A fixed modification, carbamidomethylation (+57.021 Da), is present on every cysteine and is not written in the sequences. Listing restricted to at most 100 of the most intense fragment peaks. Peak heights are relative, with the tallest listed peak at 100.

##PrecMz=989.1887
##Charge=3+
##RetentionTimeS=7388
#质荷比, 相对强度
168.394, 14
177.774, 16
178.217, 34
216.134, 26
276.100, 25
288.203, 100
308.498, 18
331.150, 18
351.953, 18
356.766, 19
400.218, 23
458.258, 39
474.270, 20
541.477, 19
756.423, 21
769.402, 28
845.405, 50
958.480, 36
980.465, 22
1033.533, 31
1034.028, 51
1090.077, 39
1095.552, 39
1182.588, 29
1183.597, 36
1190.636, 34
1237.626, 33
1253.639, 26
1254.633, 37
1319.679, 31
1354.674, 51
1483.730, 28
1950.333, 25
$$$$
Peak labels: 288.20 (y2 +LR), 474.27 (y4 +AD), 845.41 (y7 +S(+27.99)QQ), 958.48 (y8 +L), 1095.55 (y9 +H), 1182.59 (y10 +S), 1253.64 (y11 +A), 1354.67 (y12 +T), 1033.53 (y19 2+), 1090.08 (y20 2+ +L), 1254.63 (y23 2+ +ETV), 458.26 (b4), 769.40 (b7-H2O), 1237.63 (b23-H2O 2+), 216.13 (internal SK), 400.22 (internal ATVQ), 1034.03 (y19 2+ 13C), 1183.60 (y10 13C)
Peptide: LSKEETVLATVQALQTASHLS(+27.99)QQADLR [low]
Measured neutral mass: 2964.544 Da

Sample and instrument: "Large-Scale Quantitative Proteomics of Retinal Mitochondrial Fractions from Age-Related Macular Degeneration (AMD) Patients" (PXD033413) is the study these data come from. The biological source of the sample is Homo sapiens. Experimental condition: material: retinal pigment epithelium, organelle-enriched fraction; clinical group: no AMD (Minnesota Grading System stage 1). The proteins had been digested by trypsin. Acquisition was done on Orbitrap Fusion Lumos.